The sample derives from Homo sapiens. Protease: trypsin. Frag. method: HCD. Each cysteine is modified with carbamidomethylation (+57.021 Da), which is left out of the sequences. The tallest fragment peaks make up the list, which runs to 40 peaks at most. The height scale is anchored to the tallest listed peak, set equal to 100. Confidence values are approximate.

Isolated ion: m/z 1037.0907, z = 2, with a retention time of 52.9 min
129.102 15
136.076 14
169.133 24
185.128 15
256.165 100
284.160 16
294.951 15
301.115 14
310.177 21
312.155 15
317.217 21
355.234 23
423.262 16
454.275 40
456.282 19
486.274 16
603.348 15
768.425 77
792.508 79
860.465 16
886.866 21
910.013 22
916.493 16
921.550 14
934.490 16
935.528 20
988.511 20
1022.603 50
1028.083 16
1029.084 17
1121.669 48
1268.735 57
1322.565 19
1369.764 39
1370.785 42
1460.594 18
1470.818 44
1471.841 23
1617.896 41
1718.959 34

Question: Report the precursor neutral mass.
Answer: Applying (m/z − 1.00728) × 2 yields 2072.167 Da.

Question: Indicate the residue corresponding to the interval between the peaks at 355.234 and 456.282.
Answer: The distance between the peaks is 101.048, which fits the residue mass of threonine (T), 101.048.

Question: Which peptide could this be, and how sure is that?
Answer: ALAVTFTTFVTEPLKHIGK (prob. 0.99)

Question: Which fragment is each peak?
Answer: 129.102 -> y1-18 | 185.128 -> b2 | 256.165 -> b3 | 317.217 -> y3 | 355.234 -> b4 | 454.275 -> y4 | 456.282 -> b5 | 603.348 -> b6 | 792.508 -> y7 | 921.550 -> y8 | 934.490 -> b9-18 | 935.528 -> b17^2 | 1022.603 -> y9 | 1028.083 -> p-18^2 | 1121.669 -> y10 | 1268.735 -> y11 | 1369.764 -> y12 | 1470.818 -> y13 | 1617.896 -> y14 | 1718.959 -> y15